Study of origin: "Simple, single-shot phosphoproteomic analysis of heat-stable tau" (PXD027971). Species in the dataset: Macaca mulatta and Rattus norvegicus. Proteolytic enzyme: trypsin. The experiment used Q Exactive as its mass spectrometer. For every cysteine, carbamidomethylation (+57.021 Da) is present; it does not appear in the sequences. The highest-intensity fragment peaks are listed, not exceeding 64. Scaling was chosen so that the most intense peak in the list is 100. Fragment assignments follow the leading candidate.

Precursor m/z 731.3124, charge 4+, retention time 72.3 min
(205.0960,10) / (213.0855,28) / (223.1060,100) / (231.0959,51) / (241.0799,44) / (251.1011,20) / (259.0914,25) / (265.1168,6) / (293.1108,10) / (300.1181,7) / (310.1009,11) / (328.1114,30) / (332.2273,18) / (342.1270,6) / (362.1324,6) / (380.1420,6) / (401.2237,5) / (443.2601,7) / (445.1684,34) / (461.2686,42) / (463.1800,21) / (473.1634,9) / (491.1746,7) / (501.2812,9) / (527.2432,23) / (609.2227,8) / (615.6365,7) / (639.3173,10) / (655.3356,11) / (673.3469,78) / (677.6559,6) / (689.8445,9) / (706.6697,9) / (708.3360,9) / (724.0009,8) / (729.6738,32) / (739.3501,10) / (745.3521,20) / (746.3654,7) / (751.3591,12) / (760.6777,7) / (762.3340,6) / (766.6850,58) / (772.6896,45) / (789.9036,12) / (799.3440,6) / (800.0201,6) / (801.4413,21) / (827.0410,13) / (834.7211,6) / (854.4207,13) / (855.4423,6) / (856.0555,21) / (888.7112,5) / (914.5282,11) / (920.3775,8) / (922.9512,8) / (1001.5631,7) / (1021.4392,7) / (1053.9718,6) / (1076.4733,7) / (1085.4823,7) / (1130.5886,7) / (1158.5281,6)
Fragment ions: {"y3": 332.2273, "y4": 461.2686, "y6": 673.3469, "y7": 801.4413, "y7 2+": 401.2237, "y8": 914.5282, "y9": 1001.5631, "y9 2+": 501.2812, "y10": 1130.5886, "y11 2+": 639.3173, "y12 2+": 689.8445, "y14 2+": 789.9036, "y15 2+": 854.4207, "y16 2+": 922.9512, "y16 3+": 615.6365, "y18 3+": 677.6559, "y19 3+": 706.6697, "y20 3+": 762.3340, "y23 3+": 888.7112, "b2": 259.0914, "y4-H2O": 443.2601, "y6-H2O": 655.3356, "y21-H3PO4 2+": 1158.5281, "b2-H2O": 241.0799, "b3-H2O": 328.1114, "b4-H2O": 491.1746, "a2": 231.0959, "internal PD": 213.0855, "internal SY-CO": 223.1060, "internal SY": 251.1011, "internal YE-CO": 265.1168, "internal YE": 293.1108, "internal PDE": 342.1270, "internal ESY-H2O": 362.1324, "internal ESY": 380.1420, "internal PDEGK": 527.2432}
Likeliest peptide: EESYES[+79.9663]SGEHESLTM[+15.9949]ESLKPDEGKK
Chance of being right: 45%
Other possibilities: EESYESS[+79.9663]GEHESLTM[+15.9949]ESLKPDEGKK (prob. 45%); EES[+79.9663]YESSGEHESLTM[+15.9949]ESLKPDEGKK (prob. 10%)
These differ only in where the modification sits.
From protein: Microtubule-associated protein 2 (Map2, P15146)
Location: 1135-1159
Taxon: Rattus norvegicus
Observed mass: 2921.220 Da